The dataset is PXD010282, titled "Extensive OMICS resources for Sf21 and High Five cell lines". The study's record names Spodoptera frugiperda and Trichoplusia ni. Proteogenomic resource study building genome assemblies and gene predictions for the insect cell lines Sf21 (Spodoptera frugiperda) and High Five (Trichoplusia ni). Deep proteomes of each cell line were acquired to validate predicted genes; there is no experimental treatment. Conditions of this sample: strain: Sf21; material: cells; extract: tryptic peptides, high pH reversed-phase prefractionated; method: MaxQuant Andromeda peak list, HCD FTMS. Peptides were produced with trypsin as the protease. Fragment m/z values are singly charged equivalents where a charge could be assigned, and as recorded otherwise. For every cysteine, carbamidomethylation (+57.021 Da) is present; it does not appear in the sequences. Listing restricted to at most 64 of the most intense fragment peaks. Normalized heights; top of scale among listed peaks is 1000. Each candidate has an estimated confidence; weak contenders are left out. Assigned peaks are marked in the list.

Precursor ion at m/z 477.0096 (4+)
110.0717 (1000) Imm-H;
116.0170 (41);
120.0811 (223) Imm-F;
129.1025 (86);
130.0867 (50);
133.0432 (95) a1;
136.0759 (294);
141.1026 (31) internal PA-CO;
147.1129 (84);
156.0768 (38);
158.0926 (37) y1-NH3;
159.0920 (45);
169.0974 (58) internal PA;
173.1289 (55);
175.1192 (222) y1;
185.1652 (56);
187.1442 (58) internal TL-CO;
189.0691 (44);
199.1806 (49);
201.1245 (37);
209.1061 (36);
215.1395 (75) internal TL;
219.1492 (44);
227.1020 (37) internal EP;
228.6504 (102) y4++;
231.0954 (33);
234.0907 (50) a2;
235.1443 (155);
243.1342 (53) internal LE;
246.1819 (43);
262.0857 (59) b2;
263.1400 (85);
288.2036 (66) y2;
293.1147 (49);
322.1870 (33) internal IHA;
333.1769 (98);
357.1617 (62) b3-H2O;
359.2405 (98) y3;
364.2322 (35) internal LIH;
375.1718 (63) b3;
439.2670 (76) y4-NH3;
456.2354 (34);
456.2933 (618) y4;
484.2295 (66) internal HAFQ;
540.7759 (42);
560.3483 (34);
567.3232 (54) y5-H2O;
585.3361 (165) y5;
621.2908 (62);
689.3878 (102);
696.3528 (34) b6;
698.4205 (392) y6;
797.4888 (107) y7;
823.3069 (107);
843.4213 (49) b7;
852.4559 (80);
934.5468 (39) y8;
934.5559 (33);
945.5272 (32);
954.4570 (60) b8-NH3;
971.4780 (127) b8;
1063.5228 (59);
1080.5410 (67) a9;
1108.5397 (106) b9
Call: CTLIHAFQHVLEPALR
Confidence: 99%
Modifications: only the fixed ones | Calculated mass: 1904.0091 Da | Precursor mass error: +0.1 ppm | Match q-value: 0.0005 | Neutral mass: 1904.009 Da | Specificity: one end was not made by the enzyme